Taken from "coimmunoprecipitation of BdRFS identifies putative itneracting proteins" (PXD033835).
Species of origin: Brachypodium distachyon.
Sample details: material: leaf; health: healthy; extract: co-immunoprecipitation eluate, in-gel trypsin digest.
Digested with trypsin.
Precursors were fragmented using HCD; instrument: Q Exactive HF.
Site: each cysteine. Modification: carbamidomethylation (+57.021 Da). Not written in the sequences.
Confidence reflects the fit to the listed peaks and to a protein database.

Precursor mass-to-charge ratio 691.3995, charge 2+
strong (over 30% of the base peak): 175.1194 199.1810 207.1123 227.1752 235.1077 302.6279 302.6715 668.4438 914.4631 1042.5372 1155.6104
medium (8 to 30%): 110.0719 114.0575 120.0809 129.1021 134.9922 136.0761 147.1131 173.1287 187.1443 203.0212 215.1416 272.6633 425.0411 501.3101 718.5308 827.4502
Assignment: LLLQSYYNIVR
Probability: 0.99
Mods: none
Molecular formula: C65H104N16O17
Calculated monoisotopic mass: 1380.7765 Da
Intensity explained: 44%
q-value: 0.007
Precursor neutral mass: 1380.784 Da
Order taken from the database: N8-V10
Ions assigned: y1 = 175.1194 | y4 = 501.3101 | y6 = 827.4502 | y7 = 914.4631 | y8 = 1042.5372 | y9 = 1155.6104 | b2 = 227.1752 | a2 = 199.1810 | Imm-Y = 136.0761